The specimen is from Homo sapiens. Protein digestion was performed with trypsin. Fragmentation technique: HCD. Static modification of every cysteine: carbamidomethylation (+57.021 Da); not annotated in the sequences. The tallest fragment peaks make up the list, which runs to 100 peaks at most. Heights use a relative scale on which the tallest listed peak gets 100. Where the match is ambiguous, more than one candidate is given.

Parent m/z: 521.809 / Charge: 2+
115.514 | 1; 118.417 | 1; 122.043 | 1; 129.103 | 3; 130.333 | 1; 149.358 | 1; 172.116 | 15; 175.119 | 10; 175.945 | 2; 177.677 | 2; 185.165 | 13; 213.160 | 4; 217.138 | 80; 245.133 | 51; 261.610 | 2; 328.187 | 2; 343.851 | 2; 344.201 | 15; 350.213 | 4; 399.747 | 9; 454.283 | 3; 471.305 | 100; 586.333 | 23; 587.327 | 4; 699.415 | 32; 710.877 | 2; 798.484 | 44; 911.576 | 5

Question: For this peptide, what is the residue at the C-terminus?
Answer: Arginine (R).

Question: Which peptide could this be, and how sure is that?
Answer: {"MLVIDPAKR": "99%"}

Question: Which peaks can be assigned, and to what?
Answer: 175.119 [y1 +R], 471.305 [y4 +PAK], 586.333 [y5 +D], 699.415 [y6 +I], 350.213 [y6++], 798.484 [y7 +V], 399.747 [y7++], 911.576 [y8 +L], 245.133 [b2 +ML], 344.201 [b3 +V], 454.283 [y4-NH3], 217.138 [a2], 185.165 [internal-LV-CO], 213.160 [internal-LV], 328.187 [internal-VID]

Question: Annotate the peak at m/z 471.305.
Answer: The peak at m/z 471.305 is y4: the last 4 residues (PAKR), charge 1+.

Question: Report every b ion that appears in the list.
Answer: b2 and b3.